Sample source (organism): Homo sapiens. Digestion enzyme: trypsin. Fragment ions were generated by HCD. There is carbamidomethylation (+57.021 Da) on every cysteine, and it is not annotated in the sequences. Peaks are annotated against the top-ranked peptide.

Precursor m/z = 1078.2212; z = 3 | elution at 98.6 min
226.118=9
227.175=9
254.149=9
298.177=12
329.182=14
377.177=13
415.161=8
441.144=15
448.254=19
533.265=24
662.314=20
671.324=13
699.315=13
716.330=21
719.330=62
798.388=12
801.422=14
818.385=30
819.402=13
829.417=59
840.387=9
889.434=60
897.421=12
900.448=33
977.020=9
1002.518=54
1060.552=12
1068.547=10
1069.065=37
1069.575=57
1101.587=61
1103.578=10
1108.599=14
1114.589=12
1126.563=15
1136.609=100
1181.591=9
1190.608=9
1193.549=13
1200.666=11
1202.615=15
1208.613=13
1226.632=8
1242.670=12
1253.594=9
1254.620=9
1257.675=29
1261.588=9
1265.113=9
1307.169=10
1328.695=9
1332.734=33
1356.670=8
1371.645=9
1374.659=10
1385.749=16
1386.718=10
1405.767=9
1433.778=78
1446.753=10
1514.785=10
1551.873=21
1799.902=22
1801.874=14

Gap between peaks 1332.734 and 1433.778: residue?
A residue mass of 101.048, that of threonine (T), matches the observed gap of 101.044.

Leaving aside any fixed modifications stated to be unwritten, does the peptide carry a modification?
Affirmative: cyclisation to pyroglutamate on the N-terminus.

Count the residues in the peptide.
It has 32 residues.

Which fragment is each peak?
377.177 = y3 +SDR; 533.265 = y5 +GV; 662.314 = y6 +E; 719.330 = y7 +G; 818.385 = y8 +V; 889.434 = y9 +A; 1002.518 = y10 +I; 1101.587 = y11 +V; 1200.666 = y12 +V; 1257.675 = y13 +G; 1328.695 = y14 +A; 1385.749 = y15 +G; 1514.785 = y16 +E; 1799.902 = y19 +PGM; 900.448 = y19^2; 1202.615 = y25^2; 716.330 = b6; 829.417 = b7 +L; 1136.609 = b10 +PPL; 1332.734 = b12 +PV; 1433.778 = b13 +T; 699.315 = b6-NH3; 254.149 = a3; 801.422 = a7; 298.177 = internal PVT; 415.161 = internal PGME

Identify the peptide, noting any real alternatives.
[Gln->pyro-Glu]-QGLYDRLPPLPVTPGMEGAGVVIAVGEGVSDR
Est. probability: 0.99
Alternatives: none close

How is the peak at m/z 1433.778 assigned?
m/z 1433.778 represents b13, namely the first 13 residues (QGLYDRLPPLPVT), charge 1+.

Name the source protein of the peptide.
Synaptic vesicle membrane protein VAT-1 homolog (VAT1, Q99536), residues 97 to 128.